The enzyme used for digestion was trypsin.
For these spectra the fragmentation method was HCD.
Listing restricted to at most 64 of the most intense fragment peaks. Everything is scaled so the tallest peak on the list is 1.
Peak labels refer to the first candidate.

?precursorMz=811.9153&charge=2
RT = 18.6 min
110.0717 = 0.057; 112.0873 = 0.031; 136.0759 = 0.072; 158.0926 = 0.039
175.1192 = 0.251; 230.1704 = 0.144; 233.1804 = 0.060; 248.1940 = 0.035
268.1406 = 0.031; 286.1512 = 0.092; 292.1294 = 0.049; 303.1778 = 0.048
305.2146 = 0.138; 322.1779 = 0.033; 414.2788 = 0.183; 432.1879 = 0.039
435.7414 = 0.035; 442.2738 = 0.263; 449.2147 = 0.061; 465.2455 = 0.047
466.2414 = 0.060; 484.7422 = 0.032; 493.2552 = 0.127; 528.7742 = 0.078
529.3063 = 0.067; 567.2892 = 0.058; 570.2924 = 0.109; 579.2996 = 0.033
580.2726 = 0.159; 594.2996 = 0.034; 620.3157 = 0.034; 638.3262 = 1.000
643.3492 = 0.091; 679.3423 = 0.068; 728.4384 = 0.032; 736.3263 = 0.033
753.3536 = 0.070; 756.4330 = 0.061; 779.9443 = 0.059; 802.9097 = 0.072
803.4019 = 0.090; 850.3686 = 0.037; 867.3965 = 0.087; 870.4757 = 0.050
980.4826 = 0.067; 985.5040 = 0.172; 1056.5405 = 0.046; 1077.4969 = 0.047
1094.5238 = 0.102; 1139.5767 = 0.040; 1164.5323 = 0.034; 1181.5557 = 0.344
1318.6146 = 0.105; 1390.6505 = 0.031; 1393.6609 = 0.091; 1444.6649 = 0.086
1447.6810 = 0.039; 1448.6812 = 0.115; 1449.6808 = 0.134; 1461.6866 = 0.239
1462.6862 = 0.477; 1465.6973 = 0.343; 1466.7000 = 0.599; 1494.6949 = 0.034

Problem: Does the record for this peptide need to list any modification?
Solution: Yes, record a TMTpro tag on the N-terminus.

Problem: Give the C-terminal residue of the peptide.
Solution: Residue: arginine (R).

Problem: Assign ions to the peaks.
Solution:
m/z 175.1192: y1 +R
m/z 303.1778: y2 +Q
m/z 466.2414: y3 +Y
m/z 567.2892: y4 +T
m/z 638.3262: y5 +A
m/z 753.3536: y6 +D
m/z 867.3965: y7 +N
m/z 980.4826: y8 +L
m/z 1094.5238: y9 +N
m/z 1181.5557: y10 +S
m/z 442.2738: b1 +(tmtpro)-H
m/z 529.3063: b2 +S
m/z 643.3492: b3 +N
m/z 756.4330: b4 +L
m/z 870.4757: b5 +N
m/z 435.7414: b5++
m/z 985.5040: b6 +D
m/z 493.2552: b6++
m/z 1056.5405: b7 +A
m/z 528.7742: b7++
m/z 579.2996: b8++ +T
m/z 158.0926: y1-NH3
m/z 286.1512: y2-NH3
m/z 449.2147: y3-NH3
m/z 620.3157: y5-H2O
m/z 736.3263: y6-NH3
m/z 850.3686: y7-NH3
m/z 1077.4969: y9-NH3
m/z 1164.5323: y10-NH3
m/z 484.7422: b6-NH3++
m/z 1139.5767: b8-H2O
m/z 570.2924: b8-H2O++
m/z 414.2788: a1
m/z 728.4384: a4
m/z 802.9097: precursor-H2O++
m/z 803.4019: precursor-NH3++
m/z 292.1294: int. YQ
m/z 110.0717: immonium H
m/z 112.0873: immonium R-NH3
m/z 136.0759: immonium Y
m/z 305.2146: cleaved tag

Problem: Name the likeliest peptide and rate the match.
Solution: {"(tmtpro)-HSNLNDATYQR": "99%"}

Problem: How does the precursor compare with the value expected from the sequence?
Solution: m/z calculated: 811.9139. Resulting error: +1.7 ppm.

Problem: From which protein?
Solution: Nucleoprotein (NP, A0A516TQ93, Influenza A), residues 140 to 150.

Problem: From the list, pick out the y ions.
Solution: y1, y2, y3, y4, y5, y6, y7, y8, y9 and y10.

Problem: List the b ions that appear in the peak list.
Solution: b1, b2, b3, b4, b5, b6, b7 and b8.